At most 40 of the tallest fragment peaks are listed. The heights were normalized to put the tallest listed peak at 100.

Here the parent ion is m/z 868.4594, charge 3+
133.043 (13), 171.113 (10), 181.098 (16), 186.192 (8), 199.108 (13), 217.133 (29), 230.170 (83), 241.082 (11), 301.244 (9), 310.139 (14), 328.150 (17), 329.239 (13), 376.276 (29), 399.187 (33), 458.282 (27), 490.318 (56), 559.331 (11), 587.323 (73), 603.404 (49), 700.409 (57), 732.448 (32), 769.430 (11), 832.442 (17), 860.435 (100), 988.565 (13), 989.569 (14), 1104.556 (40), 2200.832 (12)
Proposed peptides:
1) (+229.16)-VEELC(+57.02)PFPTEALQQELNK(+229.16)	almost certain, 99%
Chemical formula: C110[13C]8H189N25[15N]2O36S | Calculated monoisotopic mass: 2602.3718 Da | Mass error: -5.9 ppm | Share of listed intensity explained: 91% | Backbone bonds with an ion: 11 of 17 | Species: Danio rerio | Precursor neutral mass: 2602.356 Da | Residues whose order the peaks leave open: P6-F7, P8-L12
Assignments: b5 at 860.44, intact tag at 230.17, b3 at 587.32, b4 at 700.41, y2 at 490.32, y3 at 603.40, b7 at 1104.56, int. PTEA at 399.19, y4 at 732.45, y1 at 376.28, b2 at 458.28, int. PTE at 328.15, a5 at 832.44, int. PT-H2O at 181.10, y6 13C at 989.57, int. PTE-H2O at 310.14, y6 at 988.57, int. PT at 199.11, b1 at 329.24, immonium C(cam) at 133.04, a3 at 559.33, int. PT-CO at 171.11, a1 at 301.24

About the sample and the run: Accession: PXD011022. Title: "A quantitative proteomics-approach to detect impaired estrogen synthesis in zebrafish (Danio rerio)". The specimen is from Danio rerio. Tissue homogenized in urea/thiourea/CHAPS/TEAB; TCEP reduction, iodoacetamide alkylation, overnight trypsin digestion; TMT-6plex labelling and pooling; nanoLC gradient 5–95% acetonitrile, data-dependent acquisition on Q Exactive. Experimental condition: material: liver; time: 21 days exposure. The sample was digested using trypsin. Data were collected on Q Exactive.